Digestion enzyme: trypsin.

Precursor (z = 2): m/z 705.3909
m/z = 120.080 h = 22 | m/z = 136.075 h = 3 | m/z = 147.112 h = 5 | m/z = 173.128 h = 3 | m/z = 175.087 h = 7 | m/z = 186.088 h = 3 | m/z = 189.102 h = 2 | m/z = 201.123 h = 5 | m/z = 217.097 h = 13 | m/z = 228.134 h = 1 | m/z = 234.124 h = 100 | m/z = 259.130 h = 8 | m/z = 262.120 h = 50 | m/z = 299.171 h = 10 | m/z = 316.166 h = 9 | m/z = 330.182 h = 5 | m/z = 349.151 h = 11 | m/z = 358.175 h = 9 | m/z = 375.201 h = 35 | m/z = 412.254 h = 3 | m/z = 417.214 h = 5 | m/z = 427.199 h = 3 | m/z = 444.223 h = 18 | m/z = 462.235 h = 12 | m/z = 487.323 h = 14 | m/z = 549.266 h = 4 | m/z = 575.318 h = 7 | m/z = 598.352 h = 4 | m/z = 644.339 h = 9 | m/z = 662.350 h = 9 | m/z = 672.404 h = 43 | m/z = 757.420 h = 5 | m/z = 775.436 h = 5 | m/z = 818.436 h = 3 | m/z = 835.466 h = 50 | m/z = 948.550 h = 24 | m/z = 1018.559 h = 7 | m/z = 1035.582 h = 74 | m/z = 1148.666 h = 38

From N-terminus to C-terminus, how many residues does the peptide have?
The peptide has 12 residues.

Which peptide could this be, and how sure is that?
  NFLSLYGQLLNK (almost certain)

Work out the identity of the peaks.
  120.080 F immonium
  136.075 Y immonium
  147.112 y1
  173.128 internal-LS-CO
  186.088 internal-GQ
  201.123 internal-LS
  228.134 internal-LN
  234.124 a2
  262.120 b2
  299.171 internal-GQL
  349.151 internal-YGQ
  358.175 b3-NH3
  375.201 b3
  412.254 internal-GQLL
  444.223 b4-H2O
  462.235 b4
  487.323 y4
  575.318 b5
  598.352 y5-NH3
  672.404 y6
  818.436 y7-NH3
  835.466 y7
  948.550 y8
  1018.559 y9-NH3
  1035.582 y9
  1148.666 y10